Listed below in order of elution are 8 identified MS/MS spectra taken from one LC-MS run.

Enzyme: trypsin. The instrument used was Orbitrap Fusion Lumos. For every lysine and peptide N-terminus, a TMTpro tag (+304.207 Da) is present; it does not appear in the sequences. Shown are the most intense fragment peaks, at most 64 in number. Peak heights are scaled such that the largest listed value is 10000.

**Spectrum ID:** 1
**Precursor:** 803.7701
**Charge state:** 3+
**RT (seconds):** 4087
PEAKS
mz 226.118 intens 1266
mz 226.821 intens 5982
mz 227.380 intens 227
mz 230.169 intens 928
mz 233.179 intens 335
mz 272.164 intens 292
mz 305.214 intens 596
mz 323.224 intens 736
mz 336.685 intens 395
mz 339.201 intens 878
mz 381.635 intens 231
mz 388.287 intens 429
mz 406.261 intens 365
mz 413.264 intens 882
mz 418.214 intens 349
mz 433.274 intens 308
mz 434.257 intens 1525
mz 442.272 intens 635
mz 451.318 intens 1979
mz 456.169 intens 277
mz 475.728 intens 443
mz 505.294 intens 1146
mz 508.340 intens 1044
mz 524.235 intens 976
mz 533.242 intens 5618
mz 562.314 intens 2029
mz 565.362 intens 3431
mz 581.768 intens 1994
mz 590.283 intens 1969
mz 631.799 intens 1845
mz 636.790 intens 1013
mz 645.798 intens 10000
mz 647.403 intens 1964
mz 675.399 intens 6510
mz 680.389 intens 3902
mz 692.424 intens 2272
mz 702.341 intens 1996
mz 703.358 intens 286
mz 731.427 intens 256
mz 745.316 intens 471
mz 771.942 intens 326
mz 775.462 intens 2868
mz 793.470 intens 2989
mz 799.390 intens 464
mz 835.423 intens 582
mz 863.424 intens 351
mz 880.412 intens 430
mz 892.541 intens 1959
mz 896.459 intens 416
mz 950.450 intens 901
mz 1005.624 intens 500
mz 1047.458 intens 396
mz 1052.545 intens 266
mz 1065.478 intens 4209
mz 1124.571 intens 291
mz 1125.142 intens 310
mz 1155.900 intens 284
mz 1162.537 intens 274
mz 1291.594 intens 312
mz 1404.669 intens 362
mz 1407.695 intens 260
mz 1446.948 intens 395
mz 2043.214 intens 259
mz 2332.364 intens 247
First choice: HTEYDDPQLIVIDGGK isolated at M+1
Match confidence: 99%
Not ruled out: -
Identified fragments: 226.118 is PQ internal; 272.164 is b2++; 305.214 is tag ion; 336.685 is b3++; 339.201 is PQL internal; 418.214 is b4++; 442.272 is b1; 451.318 is y1; 456.169 is DDPQ internal; 475.728 is b5++; 508.340 is y2; 524.235 is b6-H2O++; 533.242 is b6++; 565.362 is y3; 581.768 is b7++; 636.790 is b8-H2O++; 645.798 is b8++; 680.389 is y4; 702.341 is b9++; 775.462 is y5-H2O; 793.470 is y5; 835.423 is b4; 892.541 is y6; 950.450 is b5; 1005.624 is y7; 1047.458 is b6-H2O; 1065.478 is b6; 1162.537 is b7

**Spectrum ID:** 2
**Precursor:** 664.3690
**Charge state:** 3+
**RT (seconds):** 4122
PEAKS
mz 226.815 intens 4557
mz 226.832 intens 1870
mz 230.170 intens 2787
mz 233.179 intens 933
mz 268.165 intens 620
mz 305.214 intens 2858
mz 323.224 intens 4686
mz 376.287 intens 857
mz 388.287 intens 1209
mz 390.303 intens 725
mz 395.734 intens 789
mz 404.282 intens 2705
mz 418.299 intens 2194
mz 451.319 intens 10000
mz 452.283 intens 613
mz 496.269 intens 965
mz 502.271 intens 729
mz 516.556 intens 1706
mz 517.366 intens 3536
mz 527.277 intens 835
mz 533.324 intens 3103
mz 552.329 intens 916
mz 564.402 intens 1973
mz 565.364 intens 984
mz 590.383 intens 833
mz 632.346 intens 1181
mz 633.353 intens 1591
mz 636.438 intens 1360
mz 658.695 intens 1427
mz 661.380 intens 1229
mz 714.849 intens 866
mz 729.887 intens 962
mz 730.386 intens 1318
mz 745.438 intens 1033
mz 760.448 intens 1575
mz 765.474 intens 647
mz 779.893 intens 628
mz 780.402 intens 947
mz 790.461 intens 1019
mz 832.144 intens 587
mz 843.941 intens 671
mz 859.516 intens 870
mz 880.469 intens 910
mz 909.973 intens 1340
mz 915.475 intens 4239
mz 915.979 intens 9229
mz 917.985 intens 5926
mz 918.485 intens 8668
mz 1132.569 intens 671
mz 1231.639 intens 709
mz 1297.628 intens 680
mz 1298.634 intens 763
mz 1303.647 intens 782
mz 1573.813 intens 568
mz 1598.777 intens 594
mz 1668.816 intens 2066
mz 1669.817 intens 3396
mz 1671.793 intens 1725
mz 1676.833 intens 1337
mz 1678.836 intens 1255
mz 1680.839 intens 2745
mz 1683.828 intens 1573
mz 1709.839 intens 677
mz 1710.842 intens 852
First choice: IDQVVESESNLK, carrying a sodium ion in place of a proton (+21.982 Da) at an undetermined site
Match confidence: 90%
Not ruled out: -
Identified fragments: 305.214 is tag ion; 390.303 is a1; 418.299 is b1; 451.319 is y1; 502.271 is y6++; 533.324 is b2; 564.402 is y2; 658.695 is prec-NH3+++; 661.380 is b3; 729.887 is y10++; 730.386 is y10++ iso1; 760.448 is b4; 765.474 is y4; 859.516 is b5; 1132.569 is y7; 1231.639 is y8

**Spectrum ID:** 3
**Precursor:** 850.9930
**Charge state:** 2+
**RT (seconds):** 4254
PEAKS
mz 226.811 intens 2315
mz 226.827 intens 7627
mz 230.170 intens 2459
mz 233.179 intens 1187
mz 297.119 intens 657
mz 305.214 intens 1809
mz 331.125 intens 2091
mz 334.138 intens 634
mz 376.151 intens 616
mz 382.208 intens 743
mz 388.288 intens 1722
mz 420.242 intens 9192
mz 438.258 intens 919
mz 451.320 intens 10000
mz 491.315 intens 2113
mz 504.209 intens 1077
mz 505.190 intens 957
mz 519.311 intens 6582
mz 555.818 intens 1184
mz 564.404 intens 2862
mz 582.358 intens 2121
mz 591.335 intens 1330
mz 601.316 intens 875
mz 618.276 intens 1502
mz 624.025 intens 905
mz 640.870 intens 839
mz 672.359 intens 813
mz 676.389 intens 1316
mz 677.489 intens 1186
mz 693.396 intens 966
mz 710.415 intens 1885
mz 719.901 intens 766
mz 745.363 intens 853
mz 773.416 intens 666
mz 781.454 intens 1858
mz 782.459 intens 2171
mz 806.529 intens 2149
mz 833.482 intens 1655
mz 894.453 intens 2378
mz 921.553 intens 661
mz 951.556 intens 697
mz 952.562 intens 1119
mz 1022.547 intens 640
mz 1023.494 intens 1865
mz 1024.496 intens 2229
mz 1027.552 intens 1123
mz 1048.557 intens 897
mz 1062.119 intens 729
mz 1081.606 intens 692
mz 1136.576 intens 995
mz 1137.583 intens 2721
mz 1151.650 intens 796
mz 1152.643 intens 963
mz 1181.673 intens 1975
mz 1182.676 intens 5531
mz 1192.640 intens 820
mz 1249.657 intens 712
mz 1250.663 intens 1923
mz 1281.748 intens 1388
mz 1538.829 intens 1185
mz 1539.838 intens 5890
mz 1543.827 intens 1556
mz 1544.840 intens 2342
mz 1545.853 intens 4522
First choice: DVPYDEIIK isolated at M+1
Match confidence: 99%
Not ruled out: -
Identified fragments: 305.214 is tag ion; 376.151 is PYD internal; 420.242 is b1; 451.320 is y1; 491.315 is a2; 505.190 is PYDE internal; 519.311 is b2; 564.404 is y2; 591.335 is y7++; 618.276 is PYDEI internal; 640.870 is y8++; 677.489 is y3; 806.529 is y4; 894.453 is b5; 921.553 is y5; 1023.494 is b6; 1024.496 is b6 iso1; 1136.576 is b7; 1137.583 is b7 iso1; 1181.673 is y7; 1182.676 is y7 iso1; 1249.657 is b8; 1250.663 is b8 iso1

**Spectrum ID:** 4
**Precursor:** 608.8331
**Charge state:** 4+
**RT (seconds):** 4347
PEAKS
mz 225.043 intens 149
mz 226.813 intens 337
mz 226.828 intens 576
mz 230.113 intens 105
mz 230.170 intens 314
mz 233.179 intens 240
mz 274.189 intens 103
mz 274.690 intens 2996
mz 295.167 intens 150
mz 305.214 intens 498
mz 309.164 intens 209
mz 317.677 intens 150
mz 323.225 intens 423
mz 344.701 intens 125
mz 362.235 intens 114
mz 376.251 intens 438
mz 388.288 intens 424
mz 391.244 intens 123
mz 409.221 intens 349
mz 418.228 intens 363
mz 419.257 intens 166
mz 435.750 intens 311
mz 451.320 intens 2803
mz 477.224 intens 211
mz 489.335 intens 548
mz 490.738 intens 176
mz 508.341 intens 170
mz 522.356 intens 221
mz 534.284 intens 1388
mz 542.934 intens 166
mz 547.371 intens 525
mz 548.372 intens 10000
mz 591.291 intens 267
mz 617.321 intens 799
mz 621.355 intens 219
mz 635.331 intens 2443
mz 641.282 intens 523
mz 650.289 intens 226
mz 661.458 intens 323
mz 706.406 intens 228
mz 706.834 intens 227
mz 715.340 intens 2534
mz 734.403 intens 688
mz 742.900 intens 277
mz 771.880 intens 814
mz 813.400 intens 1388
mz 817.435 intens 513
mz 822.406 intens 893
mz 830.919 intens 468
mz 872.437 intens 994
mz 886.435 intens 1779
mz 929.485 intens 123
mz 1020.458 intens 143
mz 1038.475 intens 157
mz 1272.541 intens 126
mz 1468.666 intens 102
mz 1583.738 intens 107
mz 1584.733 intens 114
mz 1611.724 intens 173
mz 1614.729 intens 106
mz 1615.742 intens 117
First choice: GGDTVTLNETDLTQIPK, carrying a sodium ion in place of a proton (+21.982 Da) at an undetermined site
Match confidence: 90%
Not ruled out: -
Identified fragments: 230.113 is TQ internal; 274.690 is y2++; 305.214 is tag ion; 362.235 is b1; 419.257 is b2; 451.320 is y1; 534.284 is b3; 548.372 is y2; 617.321 is b4-H2O; 621.355 is y8++; 635.331 is b4; 661.458 is y3; 706.406 is a5; 734.403 is b5; 742.900 is y10++; 817.435 is b6-H2O

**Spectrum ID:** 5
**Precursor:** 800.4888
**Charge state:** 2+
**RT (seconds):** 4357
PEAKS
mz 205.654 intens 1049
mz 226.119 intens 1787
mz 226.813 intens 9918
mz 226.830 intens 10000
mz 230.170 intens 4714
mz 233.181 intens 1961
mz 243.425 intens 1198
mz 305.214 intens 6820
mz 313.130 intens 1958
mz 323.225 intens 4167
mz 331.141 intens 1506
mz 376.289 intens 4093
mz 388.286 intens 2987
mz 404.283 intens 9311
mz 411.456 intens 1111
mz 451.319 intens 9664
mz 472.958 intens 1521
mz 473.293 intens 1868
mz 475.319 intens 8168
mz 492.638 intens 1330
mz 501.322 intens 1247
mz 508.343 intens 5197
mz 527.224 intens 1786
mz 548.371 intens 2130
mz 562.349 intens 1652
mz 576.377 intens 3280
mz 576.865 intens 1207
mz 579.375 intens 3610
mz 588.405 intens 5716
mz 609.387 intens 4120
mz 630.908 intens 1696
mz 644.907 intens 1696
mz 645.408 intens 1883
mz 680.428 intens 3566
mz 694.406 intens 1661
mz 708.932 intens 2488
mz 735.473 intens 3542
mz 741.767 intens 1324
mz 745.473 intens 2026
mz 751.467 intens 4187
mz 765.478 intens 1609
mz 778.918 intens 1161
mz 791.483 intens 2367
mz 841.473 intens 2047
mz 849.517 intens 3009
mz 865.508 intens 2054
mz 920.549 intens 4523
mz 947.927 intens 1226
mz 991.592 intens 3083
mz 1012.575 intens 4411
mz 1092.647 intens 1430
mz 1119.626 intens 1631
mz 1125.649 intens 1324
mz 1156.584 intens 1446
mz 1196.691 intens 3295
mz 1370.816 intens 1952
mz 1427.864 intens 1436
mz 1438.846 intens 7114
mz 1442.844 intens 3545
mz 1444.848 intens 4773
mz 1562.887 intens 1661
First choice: VAIFNAATGK
Match confidence: 99%
Not ruled out: -
Identified fragments: 305.214 is tag ion; 376.289 is a1; 404.283 is b1; 451.319 is y1; 475.319 is b2; 508.343 is y2; 588.405 is b3; 609.387 is y3; 680.428 is y4; 735.473 is b4; 751.467 is y5; 791.483 is prec-H2O++; 849.517 is b5; 865.508 is y6; 920.549 is b6; 991.592 is b7; 1012.575 is y7; 1092.647 is b8; 1125.649 is y8; 1196.691 is y9

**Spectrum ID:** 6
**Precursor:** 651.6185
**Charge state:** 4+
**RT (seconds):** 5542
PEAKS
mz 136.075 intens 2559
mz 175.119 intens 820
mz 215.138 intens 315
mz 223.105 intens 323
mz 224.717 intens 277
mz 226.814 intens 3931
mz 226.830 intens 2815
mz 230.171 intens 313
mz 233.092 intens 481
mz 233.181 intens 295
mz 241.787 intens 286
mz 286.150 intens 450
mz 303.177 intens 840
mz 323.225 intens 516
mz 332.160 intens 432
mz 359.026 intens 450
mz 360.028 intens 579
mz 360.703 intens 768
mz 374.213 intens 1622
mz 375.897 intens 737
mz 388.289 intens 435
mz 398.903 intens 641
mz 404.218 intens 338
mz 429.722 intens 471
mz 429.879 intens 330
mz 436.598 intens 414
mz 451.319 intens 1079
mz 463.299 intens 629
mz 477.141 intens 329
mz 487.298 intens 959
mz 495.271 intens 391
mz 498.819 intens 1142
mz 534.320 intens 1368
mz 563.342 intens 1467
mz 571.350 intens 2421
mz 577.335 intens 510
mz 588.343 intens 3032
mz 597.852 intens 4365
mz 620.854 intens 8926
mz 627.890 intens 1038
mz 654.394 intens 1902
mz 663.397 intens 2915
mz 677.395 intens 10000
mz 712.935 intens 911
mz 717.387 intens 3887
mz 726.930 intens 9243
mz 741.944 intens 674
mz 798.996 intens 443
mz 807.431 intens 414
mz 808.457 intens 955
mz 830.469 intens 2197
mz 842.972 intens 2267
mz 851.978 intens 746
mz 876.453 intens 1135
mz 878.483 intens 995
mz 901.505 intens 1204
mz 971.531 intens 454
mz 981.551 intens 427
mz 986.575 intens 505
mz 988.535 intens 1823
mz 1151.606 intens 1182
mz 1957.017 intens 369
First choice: KSTAES(fo)IVYSALETLAQR
Match confidence: 90%
Not ruled out: -
Identified fragments: 136.075 is Imm-Y; 175.119 is y1; 215.138 is TL internal; 286.150 is y2-NH3; 303.177 is y2; 374.213 is y3; 463.299 is b3++; 487.298 is y4; 498.819 is b4++; 563.342 is b5++; 588.343 is y5; 620.854 is b6++; 677.395 is b7++; 717.387 is y6; 726.930 is b8++; 808.457 is b9++; 830.469 is y7; 842.972 is b10-H2O++; 851.978 is b10++; 878.483 is b11-H2O++; 901.505 is y8; 988.535 is y9; 1151.606 is y10

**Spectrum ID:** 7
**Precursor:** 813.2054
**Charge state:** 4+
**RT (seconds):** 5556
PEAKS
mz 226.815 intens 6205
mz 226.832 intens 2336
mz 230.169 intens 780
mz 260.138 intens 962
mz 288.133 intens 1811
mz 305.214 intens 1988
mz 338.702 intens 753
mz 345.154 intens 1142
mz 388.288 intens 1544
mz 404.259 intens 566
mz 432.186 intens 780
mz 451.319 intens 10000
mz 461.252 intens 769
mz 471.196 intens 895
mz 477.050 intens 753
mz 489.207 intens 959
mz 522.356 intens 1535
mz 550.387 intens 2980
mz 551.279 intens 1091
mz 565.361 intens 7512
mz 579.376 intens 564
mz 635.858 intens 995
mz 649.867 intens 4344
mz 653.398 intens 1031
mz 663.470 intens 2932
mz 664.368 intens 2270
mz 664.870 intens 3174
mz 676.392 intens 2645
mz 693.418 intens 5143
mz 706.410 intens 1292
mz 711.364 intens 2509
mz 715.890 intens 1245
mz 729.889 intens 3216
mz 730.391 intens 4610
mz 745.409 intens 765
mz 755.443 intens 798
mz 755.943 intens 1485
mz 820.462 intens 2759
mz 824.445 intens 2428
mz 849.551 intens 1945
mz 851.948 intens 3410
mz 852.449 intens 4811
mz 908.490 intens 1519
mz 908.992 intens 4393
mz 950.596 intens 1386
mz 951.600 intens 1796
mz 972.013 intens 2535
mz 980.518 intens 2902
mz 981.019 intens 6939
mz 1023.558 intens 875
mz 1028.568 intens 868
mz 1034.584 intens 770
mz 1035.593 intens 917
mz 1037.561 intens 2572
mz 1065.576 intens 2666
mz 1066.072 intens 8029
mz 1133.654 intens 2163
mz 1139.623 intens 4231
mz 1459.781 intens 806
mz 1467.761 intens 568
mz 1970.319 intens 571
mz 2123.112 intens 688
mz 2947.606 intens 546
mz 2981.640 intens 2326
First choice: SFGDIPLVHGMPFISGIGIEALQNK isolated at M+1
Match confidence: 99%
Not ruled out: -
Identified fragments: 305.214 is tag ion; 338.702 is y3-NH3++; 451.319 is y1; 565.361 is y2; 635.858 is b9++; 664.368 is b10++; 664.870 is b10++ iso1; 676.392 is y3-NH3; 693.418 is y3; 711.364 is b4; 729.889 is b11++; 730.391 is b11++ iso1; 824.445 is b5; 851.948 is b13++; 852.449 is b13++ iso1; 908.490 is b14++; 908.992 is b14++ iso1; 980.518 is b16++; 981.019 is b16++ iso1; 1034.584 is b7; 1035.593 is b7 iso1; 1065.576 is b18++; 1066.072 is b18++ iso1; 1133.654 is b8

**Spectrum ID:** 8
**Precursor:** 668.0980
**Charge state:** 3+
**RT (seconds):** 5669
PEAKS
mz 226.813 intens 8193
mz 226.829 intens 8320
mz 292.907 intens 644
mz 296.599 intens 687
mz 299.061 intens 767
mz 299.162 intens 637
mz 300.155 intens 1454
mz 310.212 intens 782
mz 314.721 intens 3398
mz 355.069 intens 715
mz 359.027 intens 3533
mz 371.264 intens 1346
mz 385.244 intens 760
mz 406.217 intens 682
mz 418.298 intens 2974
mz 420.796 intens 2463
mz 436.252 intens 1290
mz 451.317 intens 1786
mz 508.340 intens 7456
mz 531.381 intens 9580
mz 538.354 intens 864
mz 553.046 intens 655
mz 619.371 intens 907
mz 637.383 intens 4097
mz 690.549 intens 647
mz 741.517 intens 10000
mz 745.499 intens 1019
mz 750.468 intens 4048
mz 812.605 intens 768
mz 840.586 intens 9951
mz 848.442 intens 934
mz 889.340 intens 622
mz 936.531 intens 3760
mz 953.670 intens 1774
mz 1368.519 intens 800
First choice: LIPLVILN(deam)ALEGK
Match confidence: 90%
Not ruled out: -
Identified fragments: 300.155 is LN(deam)A internal; 310.212 is PLV internal; 418.298 is b1; 451.317 is y1; 508.340 is y2; 531.381 is b2; 619.371 is y3-H2O; 637.383 is y3; 741.517 is b4; 750.468 is y4; 840.586 is b5; 936.531 is y6; 953.670 is b6